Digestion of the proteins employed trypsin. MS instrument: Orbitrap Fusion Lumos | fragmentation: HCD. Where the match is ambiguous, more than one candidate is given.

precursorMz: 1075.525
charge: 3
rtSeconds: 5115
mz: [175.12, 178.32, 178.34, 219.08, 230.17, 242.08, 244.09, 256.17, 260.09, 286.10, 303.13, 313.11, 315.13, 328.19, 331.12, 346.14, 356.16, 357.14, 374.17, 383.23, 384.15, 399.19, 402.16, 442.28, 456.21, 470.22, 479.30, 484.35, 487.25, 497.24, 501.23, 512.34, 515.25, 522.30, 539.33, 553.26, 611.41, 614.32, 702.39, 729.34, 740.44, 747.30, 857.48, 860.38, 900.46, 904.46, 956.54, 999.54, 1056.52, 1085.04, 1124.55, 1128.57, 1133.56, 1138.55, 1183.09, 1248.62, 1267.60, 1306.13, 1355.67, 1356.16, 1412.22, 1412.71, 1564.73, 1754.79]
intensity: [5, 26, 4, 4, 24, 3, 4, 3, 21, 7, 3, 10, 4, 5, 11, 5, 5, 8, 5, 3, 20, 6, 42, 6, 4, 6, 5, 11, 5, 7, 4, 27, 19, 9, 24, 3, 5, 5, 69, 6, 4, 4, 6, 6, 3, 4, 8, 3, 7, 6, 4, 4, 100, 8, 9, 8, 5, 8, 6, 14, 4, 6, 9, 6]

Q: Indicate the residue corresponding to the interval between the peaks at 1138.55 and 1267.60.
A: The spacing of 129.05 matches glutamate (E), whose residue mass is 129.04.

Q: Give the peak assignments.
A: 175.12 (y1 +R), 442.28 (y4 +PLG), 539.33 (y5 +P), 702.39 (y6 +Y), 904.46 (y8 +SD), 1138.55 (y10 +SF), 1267.60 (y11 +E), 1754.79 (y15), 1085.04 (y17^2+ +GK[TMT6plex]), 1133.56 (y18^2+ +P), 1183.09 (y19^2+ +V), 1248.62 (y20^2+ +M), 1306.13 (y21^2+ +D), 1355.67 (y22^2+ +V), 1412.22 (y23^2+ +I), 260.09 (b3 +SGD), 331.12 (b4 +A), 402.16 (b5 +A), 515.25 (b6 +I), 614.32 (b7 +V), 729.34 (b8 +D), 860.38 (b9 +M), 522.30 (y5-17), 242.08 (b3-18), 313.11 (b4-18), 384.15 (b5-18), 497.24 (b6-18), 303.13 (a4), 374.17 (a5), 487.25 (a6), 244.09 (internal-GDA), 256.17 (internal-AAI), 315.13 (internal-GDAA), 328.19 (internal-IVD), 346.14 (internal-VDM), 512.34 (internal-PGK[TMT6plex]), 611.41 (internal-VPGK[TMT6plex]), 740.44 (internal-PGK[TMT6plex]PM), 230.17 (intact tag), 1356.16 (y22^2+ 13C)

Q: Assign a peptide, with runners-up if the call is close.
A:
  SGDAAIVDMVPGK[TMT6plex]PMC[Carbamidomethyl]VESFSDYPPLGR	near certain, 99%

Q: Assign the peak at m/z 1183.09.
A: That's y19^2+ at m/z 1183.09, in other words the last 19 residues (VPGKPMCVESFSDYPPLGR), charge 2+.

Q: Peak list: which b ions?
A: b3, b4, b5, b6, b7, b8 and b9.

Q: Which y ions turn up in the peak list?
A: y1, y4, y5, y6, y8, y10, y11, y15, y17, y18, y19, y20, y21, y22 and y23.